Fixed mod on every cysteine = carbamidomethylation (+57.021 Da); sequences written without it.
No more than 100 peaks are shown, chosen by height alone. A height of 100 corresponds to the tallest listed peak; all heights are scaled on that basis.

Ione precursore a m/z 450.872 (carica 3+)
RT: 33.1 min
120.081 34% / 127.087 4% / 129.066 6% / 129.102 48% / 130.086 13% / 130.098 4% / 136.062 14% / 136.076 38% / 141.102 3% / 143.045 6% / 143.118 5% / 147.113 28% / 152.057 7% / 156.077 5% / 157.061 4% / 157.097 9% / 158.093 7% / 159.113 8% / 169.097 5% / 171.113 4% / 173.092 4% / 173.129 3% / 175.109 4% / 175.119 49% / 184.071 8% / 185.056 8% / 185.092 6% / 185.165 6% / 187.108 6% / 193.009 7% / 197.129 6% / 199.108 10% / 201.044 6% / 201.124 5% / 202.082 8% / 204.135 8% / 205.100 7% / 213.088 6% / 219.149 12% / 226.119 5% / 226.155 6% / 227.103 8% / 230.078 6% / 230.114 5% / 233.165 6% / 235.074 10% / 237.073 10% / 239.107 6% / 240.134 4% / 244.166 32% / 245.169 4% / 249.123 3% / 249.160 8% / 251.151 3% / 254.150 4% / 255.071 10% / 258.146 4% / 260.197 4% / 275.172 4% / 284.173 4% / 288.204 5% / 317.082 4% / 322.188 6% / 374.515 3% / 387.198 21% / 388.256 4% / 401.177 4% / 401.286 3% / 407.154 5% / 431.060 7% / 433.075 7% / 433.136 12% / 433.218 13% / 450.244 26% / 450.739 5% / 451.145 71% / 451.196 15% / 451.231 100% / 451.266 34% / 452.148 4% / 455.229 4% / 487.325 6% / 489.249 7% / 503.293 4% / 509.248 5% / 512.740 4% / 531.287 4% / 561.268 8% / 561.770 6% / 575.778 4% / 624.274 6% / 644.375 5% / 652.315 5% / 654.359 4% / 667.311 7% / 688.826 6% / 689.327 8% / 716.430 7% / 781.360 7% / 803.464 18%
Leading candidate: NDPDKEYNMPK
P(correct): 99%
Modified residues: none; Molecular formula: C57H87N15O21S; Theoretical neutral mass: 1349.5922 Da; Matched intensity: 22%; Bond coverage: 8 of 10; From protein: Exocyst complex component 7 (EXOC7, Q9UPT5); Protein positions: 485-495; Observed mass: 1349.594 Da
What each peak is:
129.102  y1-H2O
130.086  y1-NH3
136.076  imm(Y)
147.113  y1
202.082  a2
226.155  y2-H2O
230.078  b2
244.166  y2
245.169  y2+i
374.515  y9^3
407.154  internal EYN
455.229  y7^2
489.249  y4
512.740  y8^2
561.268  y9^2
561.770  y9^2+i
652.315  y5
781.360  y6

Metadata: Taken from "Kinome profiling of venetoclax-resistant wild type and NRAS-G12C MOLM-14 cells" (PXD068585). The sample material stems from Homo sapiens. Sample conditions: strain: MOLM-14; material: cells; genotype: NRAS G12C; extract: multiplexed kinase inhibitor bead enrichment. Proteolysis: trypsin. Acquired on Q Exactive HF with HCD.